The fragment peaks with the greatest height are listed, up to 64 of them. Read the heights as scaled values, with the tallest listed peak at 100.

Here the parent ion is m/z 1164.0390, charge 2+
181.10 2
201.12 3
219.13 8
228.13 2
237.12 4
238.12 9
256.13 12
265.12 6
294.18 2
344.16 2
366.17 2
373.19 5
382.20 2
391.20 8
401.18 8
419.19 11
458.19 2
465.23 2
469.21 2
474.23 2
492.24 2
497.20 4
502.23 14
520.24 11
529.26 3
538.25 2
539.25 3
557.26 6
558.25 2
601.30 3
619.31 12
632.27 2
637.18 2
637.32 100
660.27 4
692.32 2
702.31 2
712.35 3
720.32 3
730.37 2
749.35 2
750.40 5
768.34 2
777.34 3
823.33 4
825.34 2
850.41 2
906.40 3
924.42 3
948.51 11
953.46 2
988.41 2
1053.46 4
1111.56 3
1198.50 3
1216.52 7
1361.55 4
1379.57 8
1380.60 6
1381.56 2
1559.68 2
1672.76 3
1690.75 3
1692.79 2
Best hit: DLGDGVYGFEYYPTIPGTYTV (99%)
Elemental formula: C110H151N21O35
Monoisotopic mass: 2326.0681 Da
Share of listed intensity explained: 75%
Measured neutral mass: 2326.063 Da
Peptide ends: one end was not made by the enzyme
Stretches of unproven order: D1-G5, P13-T14, P16-T18, T20-V21
Matched peaks:
mz,ion
201.12,a2
219.13,y2
237.12,TY-CO internal
238.12,PGT-H2O internal
256.13,PGT internal
265.12,TY internal
366.17,TYT internal
382.20,y3
419.19,PGTY internal
458.19,b5
465.23,y4-H2O
497.20,YGFE internal
520.24,PGTYT internal
529.26,a6
539.25,b6-H2O
557.26,b6
619.31,y6-H2O
637.32,y6
692.32,a7
702.31,b7-H2O
720.32,b7
749.35,a8
750.40,y7
777.34,b8
906.40,b9-H2O
924.42,b9
948.51,y9
1053.46,b10
1111.56,y10
1198.50,b11-H2O
1216.52,b11
1361.55,b12-H2O
1379.57,b12
1559.68,b14-H2O
1672.76,b15-H2O
1690.75,b15

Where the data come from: The specimen is from Cricetulus griseus. Conditions of this sample: strain: CHO-K1 (monoclonal antibody producing); material: cells; medium: SFM-II; treatment: 37 °C (no shift). The proteins had been digested by trypsin. Which instrument and fragmentation? Orbitrap Eclipse and HCD.